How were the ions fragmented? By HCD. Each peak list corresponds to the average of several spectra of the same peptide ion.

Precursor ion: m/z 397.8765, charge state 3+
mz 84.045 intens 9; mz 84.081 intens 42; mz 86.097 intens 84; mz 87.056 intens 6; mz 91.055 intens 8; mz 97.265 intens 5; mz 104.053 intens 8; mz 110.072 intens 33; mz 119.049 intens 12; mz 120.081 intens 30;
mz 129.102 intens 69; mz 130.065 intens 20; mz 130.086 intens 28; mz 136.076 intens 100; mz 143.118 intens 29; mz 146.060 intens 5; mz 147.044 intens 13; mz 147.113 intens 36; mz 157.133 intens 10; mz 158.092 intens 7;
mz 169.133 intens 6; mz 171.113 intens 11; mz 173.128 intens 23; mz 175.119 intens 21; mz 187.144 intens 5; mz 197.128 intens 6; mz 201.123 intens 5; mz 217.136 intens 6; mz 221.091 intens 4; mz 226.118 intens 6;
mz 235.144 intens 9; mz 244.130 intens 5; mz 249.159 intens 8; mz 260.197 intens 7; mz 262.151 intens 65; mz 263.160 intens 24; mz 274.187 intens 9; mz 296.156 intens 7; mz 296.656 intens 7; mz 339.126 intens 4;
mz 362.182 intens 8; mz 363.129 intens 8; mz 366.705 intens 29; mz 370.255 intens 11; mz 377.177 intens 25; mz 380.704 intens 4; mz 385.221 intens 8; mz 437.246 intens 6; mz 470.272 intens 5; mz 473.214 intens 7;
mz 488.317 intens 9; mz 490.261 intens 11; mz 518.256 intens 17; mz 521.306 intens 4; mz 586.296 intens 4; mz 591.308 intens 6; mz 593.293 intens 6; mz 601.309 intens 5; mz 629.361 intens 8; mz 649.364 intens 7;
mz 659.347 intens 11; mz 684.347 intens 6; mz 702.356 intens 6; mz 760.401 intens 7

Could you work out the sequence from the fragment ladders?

Precursor: m/z 397.8765; charge: 3+; neutral mass: 1190.608 Da.

Here is the y series, read from the C-terminus and starting from water plus a proton (19.018):
y1 175.119: +156.101 = R
y2 262.151: +87.032 = S
y3 377.177: +115.026 = D
y4 490.261: +113.084 = L/I
y5 591.308: +101.047 = T
Subtracting the last y ion from MH+: 600.31 = a gap (residues unknown)

From a start of one proton (1.007), the b ions read from the N-terminal end:
b? 470.272: +469.265 = a gap (residues unknown)
b? 601.309: +131.037 = M
b? 702.356: +101.047 = T

These steps get as far as [gap 469.265]MTLDSR, leaving the gaps open. Mass does not tell L from I, so L stands for either.

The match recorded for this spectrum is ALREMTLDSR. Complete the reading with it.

The gap of 469.265 is ALRE, calculated 469.265.
The whole peptide comes to 1190.608 Da, against 1190.608 measured.

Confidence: almost certain, 99%
Explained peaks: 84.045 [imm(E-H2O)], 86.097 [imm(L/I)], 104.053 [imm(M)], 157.133 [a2+], 158.092 [y1-NH3+], 175.119 [y1+], 262.151 [y2+], 296.156 [y5++], 377.177 [y3+], 470.272 [b4+], 490.261 [y4+], 591.308 [y5+], 601.309 [b5+], 684.347 [b6-H2O+], 702.356 [b6+]